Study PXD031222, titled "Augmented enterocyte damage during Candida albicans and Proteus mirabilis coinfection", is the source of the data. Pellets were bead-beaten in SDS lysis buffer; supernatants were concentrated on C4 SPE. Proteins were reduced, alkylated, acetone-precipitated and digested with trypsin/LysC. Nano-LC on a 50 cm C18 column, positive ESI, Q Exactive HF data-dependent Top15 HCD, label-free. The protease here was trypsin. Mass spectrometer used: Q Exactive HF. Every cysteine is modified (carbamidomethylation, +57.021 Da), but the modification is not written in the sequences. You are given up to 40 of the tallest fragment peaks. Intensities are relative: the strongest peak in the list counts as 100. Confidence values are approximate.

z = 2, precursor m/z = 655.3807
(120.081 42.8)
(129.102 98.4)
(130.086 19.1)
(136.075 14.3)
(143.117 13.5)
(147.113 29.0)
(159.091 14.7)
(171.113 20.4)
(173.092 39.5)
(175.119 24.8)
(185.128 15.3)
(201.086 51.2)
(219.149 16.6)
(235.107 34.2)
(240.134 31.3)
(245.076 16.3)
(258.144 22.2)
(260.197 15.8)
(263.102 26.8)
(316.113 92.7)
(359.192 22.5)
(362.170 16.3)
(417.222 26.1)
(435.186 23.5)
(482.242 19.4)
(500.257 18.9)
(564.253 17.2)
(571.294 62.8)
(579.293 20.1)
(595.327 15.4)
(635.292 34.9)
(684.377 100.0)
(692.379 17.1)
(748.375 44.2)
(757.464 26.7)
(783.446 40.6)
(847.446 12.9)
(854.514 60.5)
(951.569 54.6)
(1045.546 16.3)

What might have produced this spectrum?
1. KETPPPMGVLLK (almost certain, 99%)

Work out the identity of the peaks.
147.113 [y1] | 260.197 [y2] | 757.464 [y7] | 854.514 [y8] | 951.569 [y9] | 258.144 [b2] | 359.192 [b3] | 129.102 [y1-H2O] | 130.086 [y1-NH3] | 240.134 [b2-H2O] | 482.242 [int PPMGV] | 579.293 [int PPPMGV] | 595.327 [int PPMGVL]
Probably mixed in: AEDFVLAM[Oxidation]GQGR (2+), giving 175.119 [y1] | 201.086 [b2] | 316.113 [b3] | 417.222 [y4] | 564.253 [y5] | 635.292 [y6] | 748.375 [y7] | 847.446 [y8]